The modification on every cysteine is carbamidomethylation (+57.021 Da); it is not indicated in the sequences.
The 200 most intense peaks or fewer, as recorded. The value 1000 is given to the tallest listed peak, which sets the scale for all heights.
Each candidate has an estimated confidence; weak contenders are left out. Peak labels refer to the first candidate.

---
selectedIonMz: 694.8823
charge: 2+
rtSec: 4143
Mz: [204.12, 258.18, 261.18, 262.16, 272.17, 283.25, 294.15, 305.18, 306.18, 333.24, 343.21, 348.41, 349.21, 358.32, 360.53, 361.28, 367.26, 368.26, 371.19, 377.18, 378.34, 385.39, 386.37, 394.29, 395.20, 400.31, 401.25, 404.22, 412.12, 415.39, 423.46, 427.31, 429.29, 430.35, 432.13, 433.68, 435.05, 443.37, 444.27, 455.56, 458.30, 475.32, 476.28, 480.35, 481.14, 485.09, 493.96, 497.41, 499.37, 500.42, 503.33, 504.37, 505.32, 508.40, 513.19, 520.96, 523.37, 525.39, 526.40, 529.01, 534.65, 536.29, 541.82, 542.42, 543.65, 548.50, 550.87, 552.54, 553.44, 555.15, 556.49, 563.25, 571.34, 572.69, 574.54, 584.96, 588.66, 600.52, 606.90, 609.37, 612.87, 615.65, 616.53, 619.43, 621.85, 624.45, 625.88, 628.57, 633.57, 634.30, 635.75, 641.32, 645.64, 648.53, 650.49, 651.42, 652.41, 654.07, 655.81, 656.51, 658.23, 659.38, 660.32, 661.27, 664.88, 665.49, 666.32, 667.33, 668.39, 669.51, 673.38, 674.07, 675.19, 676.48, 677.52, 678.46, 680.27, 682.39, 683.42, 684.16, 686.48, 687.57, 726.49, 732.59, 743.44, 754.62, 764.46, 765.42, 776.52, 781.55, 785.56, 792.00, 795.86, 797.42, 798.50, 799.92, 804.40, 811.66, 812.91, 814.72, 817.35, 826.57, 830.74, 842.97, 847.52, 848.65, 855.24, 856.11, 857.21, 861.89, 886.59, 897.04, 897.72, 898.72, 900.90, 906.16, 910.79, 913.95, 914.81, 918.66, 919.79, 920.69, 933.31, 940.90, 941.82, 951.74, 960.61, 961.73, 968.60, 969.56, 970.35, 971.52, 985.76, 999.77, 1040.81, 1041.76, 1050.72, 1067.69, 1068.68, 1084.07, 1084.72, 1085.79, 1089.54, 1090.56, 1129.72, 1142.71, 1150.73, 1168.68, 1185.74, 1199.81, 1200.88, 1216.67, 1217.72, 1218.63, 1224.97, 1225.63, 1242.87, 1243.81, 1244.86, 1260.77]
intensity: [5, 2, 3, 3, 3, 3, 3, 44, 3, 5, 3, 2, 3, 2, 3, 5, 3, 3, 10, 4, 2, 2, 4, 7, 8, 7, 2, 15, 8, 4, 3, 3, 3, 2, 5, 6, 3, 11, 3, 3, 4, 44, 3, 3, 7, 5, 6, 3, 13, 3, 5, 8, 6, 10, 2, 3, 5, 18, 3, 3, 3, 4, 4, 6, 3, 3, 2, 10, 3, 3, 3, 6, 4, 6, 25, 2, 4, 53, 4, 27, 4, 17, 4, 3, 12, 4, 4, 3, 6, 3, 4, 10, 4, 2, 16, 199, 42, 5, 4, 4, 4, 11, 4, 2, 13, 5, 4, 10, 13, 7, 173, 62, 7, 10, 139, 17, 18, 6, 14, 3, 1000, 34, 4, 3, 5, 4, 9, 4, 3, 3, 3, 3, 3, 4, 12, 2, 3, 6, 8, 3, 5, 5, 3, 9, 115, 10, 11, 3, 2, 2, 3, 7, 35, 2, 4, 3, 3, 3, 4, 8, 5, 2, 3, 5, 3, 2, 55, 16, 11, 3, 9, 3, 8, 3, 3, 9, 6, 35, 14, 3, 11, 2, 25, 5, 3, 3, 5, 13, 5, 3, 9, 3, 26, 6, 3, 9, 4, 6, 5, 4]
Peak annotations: {"305.18": "y3 +TGK", "475.32": "y5 +AV", "574.54": "y6 +V", "847.52": "y8 +CI", "960.61": "y9 +I", "1089.54": "y10 +E", "1217.72": "y11 +Q", "609.37": "y11++", "600.52": "y11-H2O++", "1067.69": "b9-NH3", "476.28": "y5 isotope", "848.65": "y8 isotope", "961.73": "y9 isotope", "1068.68": "b9-NH3 isotope", "1090.56": "y10 isotope", "1218.63": "y11 isotope"}
Putative peptide: [+43.0058]-KQEICIVAVTGK
Confidence in the match: probable
Other contenders: K[+43.0058]QEICIVAVTGK (outside chance)
Modifications: carbamylation on the N-terminus | Monoisotopic mass: 1387.7493 Da | Error: +0.5 ppm | Backbone bonds with an ion: 7 of 11 | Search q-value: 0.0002 | Source protein: 5-deoxy-glucuronate isomerase (iolB, P42413) | Taxon: Bacillus subtilis | Precursor neutral mass: 1387.750 Da

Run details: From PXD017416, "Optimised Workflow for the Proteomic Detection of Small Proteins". The biological source of the sample is Bacillus subtilis subsp. subtilis str. 168. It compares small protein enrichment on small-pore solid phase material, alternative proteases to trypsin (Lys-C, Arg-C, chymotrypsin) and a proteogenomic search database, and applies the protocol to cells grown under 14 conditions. Sample conditions: strain: 168 trp+; material: cells; extract: Lys-C digest; method: LTQ Orbitrap Elite, CID. Digestion was done with trypsin. Ions fragmented via CID. The fragment scans are low resolution (about ±0.5 m/z).